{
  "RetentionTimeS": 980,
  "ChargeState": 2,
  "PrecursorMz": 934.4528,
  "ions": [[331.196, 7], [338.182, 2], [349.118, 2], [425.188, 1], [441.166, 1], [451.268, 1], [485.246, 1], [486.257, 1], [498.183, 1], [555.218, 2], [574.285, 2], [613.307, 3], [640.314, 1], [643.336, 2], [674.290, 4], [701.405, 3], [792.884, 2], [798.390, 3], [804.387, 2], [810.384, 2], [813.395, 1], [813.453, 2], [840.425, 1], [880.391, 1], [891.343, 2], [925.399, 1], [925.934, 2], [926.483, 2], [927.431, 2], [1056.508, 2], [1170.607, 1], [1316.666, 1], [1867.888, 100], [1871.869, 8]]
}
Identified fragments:
y3 +PSK: 331.196
b3 +SLH: 338.182
b4 +F: 485.246
b5 +Q: 613.307
b7 +NI: 840.425
b9 +ES: 1056.508
prec-17^2: 925.934
prec: 1867.888
Likeliest peptide: SLHFQNIESGNYFPSK (90%)
Chemical formula: C85H122N22O26
Theoretical neutral mass: 1866.8901 Da
Precursor error: +0.5 ppm
Matched intensity: 69%
Cleavages seen: 6 of 15
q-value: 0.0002
Species: Saccharomyces cerevisiae
Precursor neutral mass: 1866.891 Da
Stretches of unproven order: S1-H3, N6-I7, E8-S9, G10-F13, P14-K16

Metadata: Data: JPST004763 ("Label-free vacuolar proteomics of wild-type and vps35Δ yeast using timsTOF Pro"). Source species: Saccharomyces cerevisiae. Conditions of this sample: strain: BY4741; material: isolated vacuoles; genotype: vps35 deletion; time: stationary phase. enzyme=trypsin. Acquisition was done on timsTOF Pro.